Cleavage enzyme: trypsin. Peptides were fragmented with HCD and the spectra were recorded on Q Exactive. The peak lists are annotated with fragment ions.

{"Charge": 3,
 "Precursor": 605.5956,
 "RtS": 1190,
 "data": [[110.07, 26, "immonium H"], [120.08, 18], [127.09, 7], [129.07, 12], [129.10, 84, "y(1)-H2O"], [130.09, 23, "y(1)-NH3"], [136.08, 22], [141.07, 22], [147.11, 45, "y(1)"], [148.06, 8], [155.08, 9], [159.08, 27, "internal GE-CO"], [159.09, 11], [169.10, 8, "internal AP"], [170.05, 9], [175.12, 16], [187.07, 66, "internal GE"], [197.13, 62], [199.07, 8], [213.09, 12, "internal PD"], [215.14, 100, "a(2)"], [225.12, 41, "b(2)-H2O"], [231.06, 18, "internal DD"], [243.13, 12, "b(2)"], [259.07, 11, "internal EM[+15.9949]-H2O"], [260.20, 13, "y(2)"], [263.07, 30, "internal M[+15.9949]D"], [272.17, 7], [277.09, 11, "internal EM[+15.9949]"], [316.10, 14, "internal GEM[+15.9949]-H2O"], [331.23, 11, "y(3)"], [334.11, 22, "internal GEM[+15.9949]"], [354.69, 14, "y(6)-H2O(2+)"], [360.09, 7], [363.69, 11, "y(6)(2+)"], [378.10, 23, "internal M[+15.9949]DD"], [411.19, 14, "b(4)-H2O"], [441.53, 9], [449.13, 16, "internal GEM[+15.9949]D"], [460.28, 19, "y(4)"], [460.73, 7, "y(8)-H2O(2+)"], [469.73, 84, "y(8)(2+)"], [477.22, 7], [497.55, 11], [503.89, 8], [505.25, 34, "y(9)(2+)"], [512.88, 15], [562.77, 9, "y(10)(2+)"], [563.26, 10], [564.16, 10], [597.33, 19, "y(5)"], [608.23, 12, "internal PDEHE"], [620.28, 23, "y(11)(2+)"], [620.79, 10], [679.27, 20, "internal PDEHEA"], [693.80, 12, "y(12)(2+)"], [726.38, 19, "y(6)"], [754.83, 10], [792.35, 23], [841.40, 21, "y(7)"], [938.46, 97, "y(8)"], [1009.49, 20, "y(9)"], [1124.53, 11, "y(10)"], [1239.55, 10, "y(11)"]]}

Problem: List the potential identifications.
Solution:
1. ELGEM[+15.9949]DDAPDEHEALK	high, 99%